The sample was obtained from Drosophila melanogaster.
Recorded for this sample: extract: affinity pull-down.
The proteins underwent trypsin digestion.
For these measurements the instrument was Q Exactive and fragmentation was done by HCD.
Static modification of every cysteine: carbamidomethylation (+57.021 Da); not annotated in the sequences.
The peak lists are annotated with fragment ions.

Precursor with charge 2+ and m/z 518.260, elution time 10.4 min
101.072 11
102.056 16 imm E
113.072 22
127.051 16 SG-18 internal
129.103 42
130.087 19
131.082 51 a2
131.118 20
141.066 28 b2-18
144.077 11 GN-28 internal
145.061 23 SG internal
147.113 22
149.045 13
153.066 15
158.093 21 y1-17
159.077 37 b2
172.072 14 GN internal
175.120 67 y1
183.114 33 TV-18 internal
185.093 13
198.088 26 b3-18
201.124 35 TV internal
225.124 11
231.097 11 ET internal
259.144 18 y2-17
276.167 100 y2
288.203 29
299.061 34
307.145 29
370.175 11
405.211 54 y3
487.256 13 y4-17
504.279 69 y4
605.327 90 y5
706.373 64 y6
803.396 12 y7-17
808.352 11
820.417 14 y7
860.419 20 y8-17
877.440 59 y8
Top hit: ASGNTTVETR
Confidence: very likely
Runners-up: none found
Formula: C40H70N14O18; Calculated mass: 1034.4993 Da; Intensity explained: 75%; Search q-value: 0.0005; From protein: Bifunctional purine biosynthesis protein ATIC (BEST:GH11240, Q9VC18); Taxon: Drosophila melanogaster; Precursor neutral mass: 1034.505 Da; Order not fixed by the main ion series: A1-S2